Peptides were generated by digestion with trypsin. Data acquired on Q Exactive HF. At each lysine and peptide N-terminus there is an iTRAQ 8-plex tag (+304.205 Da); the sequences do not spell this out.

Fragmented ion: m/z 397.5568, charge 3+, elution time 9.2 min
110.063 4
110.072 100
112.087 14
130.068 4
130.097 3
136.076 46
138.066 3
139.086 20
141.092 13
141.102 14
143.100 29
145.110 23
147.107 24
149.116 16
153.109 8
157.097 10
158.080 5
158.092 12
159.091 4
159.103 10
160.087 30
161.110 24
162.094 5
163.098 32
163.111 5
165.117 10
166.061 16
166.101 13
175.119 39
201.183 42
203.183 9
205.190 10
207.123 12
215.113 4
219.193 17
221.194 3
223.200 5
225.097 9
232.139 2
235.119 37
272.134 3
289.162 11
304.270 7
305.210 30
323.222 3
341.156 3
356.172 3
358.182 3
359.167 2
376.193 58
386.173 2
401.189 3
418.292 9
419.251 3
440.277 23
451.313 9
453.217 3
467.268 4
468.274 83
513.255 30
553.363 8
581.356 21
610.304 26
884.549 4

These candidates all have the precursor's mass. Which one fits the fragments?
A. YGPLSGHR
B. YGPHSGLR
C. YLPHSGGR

C, namely YLPHSGGR. Number of matched b and y ions: 2 for A, 2 for B and 8 for C.

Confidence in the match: very strong, 99%
Assignments:
- 175.119: y1 +R
- 232.139: y2 +G
- 289.162: y3 +G
- 376.193: y4 +S
- 513.255: y5 +H
- 610.304: y6 +P
- 468.274: b1 +Y
- 581.356: b2 +L
- 158.092: y1-NH3
- 215.113: y2-NH3
- 272.134: y3-NH3
- 358.182: y4-H2O
- 359.167: y4-NH3
- 440.277: a1
- 553.363: a2
- 207.123: PH-CO internal
- 225.097: HS internal
- 235.119: PH internal
- 110.072: immonium H
- 112.087: immonium R-NH3
- 136.076: immonium Y
- 305.210: cleaved tag